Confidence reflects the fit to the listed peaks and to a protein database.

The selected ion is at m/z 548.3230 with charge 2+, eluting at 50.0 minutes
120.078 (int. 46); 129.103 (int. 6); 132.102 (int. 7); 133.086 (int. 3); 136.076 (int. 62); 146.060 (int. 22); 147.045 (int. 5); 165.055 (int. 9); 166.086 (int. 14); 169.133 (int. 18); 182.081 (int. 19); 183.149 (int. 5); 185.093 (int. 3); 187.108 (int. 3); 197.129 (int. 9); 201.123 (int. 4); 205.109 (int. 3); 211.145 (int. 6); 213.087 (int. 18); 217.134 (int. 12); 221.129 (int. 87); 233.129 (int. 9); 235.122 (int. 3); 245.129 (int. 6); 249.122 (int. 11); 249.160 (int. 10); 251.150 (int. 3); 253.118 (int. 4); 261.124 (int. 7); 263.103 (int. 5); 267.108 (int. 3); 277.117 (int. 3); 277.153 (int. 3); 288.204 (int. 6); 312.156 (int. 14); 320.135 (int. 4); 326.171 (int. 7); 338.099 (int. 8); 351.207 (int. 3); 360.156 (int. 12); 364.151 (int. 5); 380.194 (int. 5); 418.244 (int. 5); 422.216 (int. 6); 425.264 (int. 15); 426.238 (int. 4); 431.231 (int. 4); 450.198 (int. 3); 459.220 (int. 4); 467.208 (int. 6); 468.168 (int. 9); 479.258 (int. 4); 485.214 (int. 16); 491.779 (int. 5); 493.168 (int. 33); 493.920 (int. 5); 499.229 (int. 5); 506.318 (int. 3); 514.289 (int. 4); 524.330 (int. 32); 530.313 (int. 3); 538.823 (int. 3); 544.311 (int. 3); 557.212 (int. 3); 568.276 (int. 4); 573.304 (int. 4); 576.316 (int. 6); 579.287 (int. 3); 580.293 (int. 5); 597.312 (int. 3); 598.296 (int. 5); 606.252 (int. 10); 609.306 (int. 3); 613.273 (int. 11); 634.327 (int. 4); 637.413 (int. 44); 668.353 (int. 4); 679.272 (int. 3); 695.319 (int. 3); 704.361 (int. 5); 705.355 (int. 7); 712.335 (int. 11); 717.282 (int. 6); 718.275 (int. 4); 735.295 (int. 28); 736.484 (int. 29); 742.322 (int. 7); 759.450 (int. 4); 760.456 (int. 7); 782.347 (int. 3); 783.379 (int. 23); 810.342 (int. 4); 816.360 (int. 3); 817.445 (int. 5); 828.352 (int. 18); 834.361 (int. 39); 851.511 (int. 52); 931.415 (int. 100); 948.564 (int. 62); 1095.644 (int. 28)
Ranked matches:
1. FPDVLVHRL: near certain
Modifications: none | Chemical formula: C52H82N14O12 | Calculated monoisotopic mass: 1094.6237 Da | Precursor mass error: +7.1 ppm | Share of listed intensity explained: 28% | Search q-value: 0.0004 | Organism: Homo sapiens | Observed mass: 1094.631 Da | Stretches of unproven order: none
Labelled peaks: imm. F 120.08, y1 132.10, a2 217.13, b2 245.13, y2 288.20, int(PDV) 312.16, b3 360.16, y3 425.26, a4 431.23, b4 459.22, y4-H2O 506.32, y4 524.33, y5 637.41, y6 736.48, y7 851.51, y8 948.56

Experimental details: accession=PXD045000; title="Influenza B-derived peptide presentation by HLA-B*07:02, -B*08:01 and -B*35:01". The biological source of the sample is Homo sapiens. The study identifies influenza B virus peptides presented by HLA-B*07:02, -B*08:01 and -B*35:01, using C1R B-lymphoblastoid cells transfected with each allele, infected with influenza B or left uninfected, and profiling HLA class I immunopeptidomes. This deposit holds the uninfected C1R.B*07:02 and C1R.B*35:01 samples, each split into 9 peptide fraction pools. Sample details: strain: C1R.B*35:01; material: B-lymphoblastoid cells; genotype: transfected with HLA-B*35:01; treatment: uninfected; extract: HLA class I peptides immunopurified with W6/32 antibody; fraction: pool 6. Measurement was carried out with no protease digestion. Instrument = Q Exactive.